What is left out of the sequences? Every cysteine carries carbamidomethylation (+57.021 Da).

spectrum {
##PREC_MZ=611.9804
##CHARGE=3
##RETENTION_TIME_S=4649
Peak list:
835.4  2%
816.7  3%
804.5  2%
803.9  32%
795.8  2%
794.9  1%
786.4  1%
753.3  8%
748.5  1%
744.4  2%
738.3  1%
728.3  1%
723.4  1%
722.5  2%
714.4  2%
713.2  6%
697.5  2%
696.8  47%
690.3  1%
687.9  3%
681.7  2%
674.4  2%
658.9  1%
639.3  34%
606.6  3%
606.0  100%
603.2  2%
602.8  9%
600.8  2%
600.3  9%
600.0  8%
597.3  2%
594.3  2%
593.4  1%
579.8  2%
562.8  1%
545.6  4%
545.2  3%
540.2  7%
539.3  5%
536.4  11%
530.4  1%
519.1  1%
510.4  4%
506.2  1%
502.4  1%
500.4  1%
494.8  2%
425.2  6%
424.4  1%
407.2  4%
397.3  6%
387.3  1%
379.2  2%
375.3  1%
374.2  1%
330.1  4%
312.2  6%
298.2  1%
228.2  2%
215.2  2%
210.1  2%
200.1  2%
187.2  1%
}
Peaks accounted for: 674.4 = y5 | 494.8 = y9++ | 639.3 = y12++ +GMT | 696.8 = y13++ +D | 753.3 = y14++ +L | 803.9 = y15++ +T | 228.2 = b2 +QV | 602.8 = y11-NH3++ | 312.2 = b3-NH3 | 425.2 = b4-NH3 | 539.3 = b5-H2O | 540.2 = b5-NH3 | 597.3 = b6-NH3 | 536.4 = y10-H2O++ or y15+++ | 606.0 = precursor-H2O+++
Top candidate: QVTLDGMTGGTVEELRK, 0.99
Modified residues: none; Elemental formula: C76H132N22O28S; Mass error: -5.9 ppm; Bond coverage: 6 of 16; Species: Prymnesium parvum; Observed mass: 1832.919 Da

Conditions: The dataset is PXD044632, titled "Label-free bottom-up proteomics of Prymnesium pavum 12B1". Derived from Prymnesium parvum. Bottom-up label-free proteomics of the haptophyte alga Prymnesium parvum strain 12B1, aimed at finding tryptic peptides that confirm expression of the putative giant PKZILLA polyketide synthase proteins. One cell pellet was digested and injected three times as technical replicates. Recorded for this sample: strain: 12B1; material: lyophilized cell pellet; extract: tryptic peptides (urea/SDS lysate). The peptides result from digestion with trypsin. Instrument and fragmentation method: Orbitrap Fusion, CID. Low-resolution MS/MS; allow 0.5 m/z on fragment masses.